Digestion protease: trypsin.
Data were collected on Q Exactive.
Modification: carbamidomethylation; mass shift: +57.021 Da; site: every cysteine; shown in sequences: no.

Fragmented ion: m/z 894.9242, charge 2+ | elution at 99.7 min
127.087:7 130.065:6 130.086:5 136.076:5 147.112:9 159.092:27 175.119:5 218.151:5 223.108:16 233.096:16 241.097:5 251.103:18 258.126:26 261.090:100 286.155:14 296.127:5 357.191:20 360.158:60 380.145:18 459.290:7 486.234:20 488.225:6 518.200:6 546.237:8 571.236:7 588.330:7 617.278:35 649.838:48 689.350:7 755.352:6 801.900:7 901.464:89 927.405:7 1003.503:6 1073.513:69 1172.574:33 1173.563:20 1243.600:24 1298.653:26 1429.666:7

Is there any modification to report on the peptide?
Nope.

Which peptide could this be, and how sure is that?
* MEVWAVGDPSEEQLAK 0.99

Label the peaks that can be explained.
y1	147.112
y2	218.151
y4	459.290
y5	588.330
y8	901.464
y10	1073.513
y11	1172.574
y12	1243.600
b2	261.090
b3	360.158
b4	546.237
b5	617.278
y1-NH3	130.086
b7-H2O	755.352
a2	233.096
int WA	258.126
int VW	286.155
int VWA	357.191
int EVWA	486.234
int PSEEQ	571.236
immonium W	159.092

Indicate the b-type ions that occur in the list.
b2, b3, b4 and b5.

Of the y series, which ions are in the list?
y1, y2, y4, y5, y8, y10, y11 and y12.

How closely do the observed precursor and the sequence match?
theoretical_mz=894.9273; error=-3.4 ppm.

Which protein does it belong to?
MTOR-associated protein MEAK7 (MEAK7, Q6P9B6), residues 406 to 421.